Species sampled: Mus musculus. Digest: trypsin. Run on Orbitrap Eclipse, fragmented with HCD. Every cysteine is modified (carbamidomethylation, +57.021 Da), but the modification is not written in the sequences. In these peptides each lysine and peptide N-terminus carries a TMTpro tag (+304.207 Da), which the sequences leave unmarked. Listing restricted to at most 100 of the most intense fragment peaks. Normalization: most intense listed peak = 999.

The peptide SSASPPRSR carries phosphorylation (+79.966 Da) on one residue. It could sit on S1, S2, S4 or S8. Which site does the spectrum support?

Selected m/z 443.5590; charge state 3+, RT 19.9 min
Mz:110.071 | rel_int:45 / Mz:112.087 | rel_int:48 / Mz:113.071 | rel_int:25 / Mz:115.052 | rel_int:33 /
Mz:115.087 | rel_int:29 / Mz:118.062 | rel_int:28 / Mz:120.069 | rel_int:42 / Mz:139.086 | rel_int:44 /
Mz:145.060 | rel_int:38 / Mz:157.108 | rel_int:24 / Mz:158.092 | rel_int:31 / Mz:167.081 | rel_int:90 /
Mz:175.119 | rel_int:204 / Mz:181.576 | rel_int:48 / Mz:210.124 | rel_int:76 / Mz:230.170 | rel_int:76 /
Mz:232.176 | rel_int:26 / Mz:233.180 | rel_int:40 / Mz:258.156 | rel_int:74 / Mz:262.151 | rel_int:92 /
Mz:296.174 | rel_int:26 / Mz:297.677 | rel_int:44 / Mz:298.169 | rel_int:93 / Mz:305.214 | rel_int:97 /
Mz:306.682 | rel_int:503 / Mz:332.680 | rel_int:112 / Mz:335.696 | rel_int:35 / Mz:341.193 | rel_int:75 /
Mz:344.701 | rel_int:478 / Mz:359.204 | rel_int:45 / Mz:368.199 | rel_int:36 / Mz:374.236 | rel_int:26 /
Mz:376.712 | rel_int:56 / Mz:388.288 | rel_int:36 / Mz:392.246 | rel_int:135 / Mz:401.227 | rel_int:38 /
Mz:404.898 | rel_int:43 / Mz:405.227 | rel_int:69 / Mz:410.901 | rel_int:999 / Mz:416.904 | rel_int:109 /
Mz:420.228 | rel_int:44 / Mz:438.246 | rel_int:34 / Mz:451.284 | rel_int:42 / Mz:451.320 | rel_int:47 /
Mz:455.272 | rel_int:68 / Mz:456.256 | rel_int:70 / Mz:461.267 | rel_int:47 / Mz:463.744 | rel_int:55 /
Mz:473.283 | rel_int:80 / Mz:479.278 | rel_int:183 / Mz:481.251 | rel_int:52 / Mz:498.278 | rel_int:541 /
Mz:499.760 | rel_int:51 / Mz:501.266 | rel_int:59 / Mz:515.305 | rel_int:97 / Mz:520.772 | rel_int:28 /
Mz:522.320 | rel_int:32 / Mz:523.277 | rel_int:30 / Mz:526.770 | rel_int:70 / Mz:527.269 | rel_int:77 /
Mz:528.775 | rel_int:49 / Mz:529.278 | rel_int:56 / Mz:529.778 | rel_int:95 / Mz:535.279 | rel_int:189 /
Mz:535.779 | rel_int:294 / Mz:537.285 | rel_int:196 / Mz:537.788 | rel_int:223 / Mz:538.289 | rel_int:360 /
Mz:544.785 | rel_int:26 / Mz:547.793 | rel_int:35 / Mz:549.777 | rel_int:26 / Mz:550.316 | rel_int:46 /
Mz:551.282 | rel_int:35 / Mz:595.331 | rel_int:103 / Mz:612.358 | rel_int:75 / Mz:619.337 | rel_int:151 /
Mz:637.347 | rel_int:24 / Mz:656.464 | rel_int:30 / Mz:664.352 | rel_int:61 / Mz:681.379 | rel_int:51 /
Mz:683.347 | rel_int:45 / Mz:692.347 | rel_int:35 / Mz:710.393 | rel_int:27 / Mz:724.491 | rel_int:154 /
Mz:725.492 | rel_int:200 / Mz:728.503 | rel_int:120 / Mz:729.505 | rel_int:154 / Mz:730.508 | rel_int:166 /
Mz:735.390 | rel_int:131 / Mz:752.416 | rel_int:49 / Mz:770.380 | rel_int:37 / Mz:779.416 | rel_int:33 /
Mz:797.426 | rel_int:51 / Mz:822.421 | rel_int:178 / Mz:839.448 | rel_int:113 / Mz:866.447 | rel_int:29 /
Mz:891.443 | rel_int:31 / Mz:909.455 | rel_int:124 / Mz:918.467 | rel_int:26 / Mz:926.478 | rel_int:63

The modification is on S4: SSAS(ph)PPRSR. The fragment evidence, b2 at 479.278 and b3 at 550.316, agrees with S4 but not with S2. Judged by b1 at 392.246, b2 at 479.278 and b3 at 550.316, the fit is to S4 and not to S1. S4 accounts for y2 at 262.151, y5^2 at 306.682 and y4 at 515.305, which S8 cannot do.

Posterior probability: 99%
Fragment assignments: 410.901 (p-H3PO4^3), 498.278 (y4-NH3), 306.682 (y5^2), 175.119 (y1), 479.278 (b2), 619.337 (b4-H3PO4), 392.246 (b1), 839.448 (y8-H3PO4), 595.331 (y5-NH3), 515.305 (y4), 305.214 (cleaved tag), 298.169 (y5-NH3^2), 262.151 (y2), 341.193 (y6-H3PO4^2), 612.358 (y5), 258.156 (y4^2), 376.712 (y7-H3PO4^2), 681.379 (y6-H3PO4), 752.416 (y7-H3PO4), 112.087 (imm. R-NH3), 461.267 (b2-H2O), 550.316 (b3), 420.228 (y8-H3PO4^2), 297.677 (y5-H2O^2), 451.284 (a2), 401.227 (y3-NH3), 438.246 (internal PPRS), 522.320 (a3), 158.092 (y1-NH3), 157.108 (y1-H2O)